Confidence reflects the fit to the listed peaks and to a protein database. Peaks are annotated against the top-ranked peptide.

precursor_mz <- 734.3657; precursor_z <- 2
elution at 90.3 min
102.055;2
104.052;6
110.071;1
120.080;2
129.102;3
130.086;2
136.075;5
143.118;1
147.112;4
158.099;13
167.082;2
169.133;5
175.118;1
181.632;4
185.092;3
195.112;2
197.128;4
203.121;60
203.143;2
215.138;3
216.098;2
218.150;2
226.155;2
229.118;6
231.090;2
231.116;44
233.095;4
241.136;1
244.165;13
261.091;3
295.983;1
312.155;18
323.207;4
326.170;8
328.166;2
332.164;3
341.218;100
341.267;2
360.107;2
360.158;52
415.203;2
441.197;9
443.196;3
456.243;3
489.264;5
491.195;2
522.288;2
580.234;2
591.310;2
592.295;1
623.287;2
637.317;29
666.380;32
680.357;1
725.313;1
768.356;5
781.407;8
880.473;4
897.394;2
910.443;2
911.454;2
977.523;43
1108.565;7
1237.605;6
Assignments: 147.11 y1 +K, 244.17 y2 +P, 341.22 y3 +P, 456.24 y4 +D, 666.38 y6 +PL, 781.41 y7 +D, 880.47 y8 +V, 977.52 y9 +P, 489.26 y9^2, 1108.57 y10 +M, 1237.61 y11 +E, 231.12 b2 +MV, 360.16 b3 +E, 491.20 b4 +M, 129.10 y1-18, 130.09 y1-17, 226.16 y2-18, 323.21 y3-18, 203.12 a2, 332.16 a3, 169.13 int(PV-28), 195.11 int(PP), 197.13 int(PV), 229.12 int(VE), 233.10 int(EM-28), 261.09 int(EM), 312.16 int(PVD), 326.17 int(DPL), 328.17 int(MPV), 441.20 int(DPLD), 443.20 int(MPVD), 522.29 int(PVDPL), 637.32 int(PVDPLD), 102.06 immonium E, 104.05 immonium M
ID: MVEMPVDPLDPPK - 99%
Elemental formula: C65H106N14O20S2; Cleavages seen: 10 of 12; Observed mass: 1466.717 Da

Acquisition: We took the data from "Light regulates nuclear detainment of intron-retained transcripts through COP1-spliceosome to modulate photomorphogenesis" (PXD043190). Species of origin: Arabidopsis thaliana. The peptides result from digestion with trypsin. MS/MS on Orbitrap Fusion, fragmentation by HCD.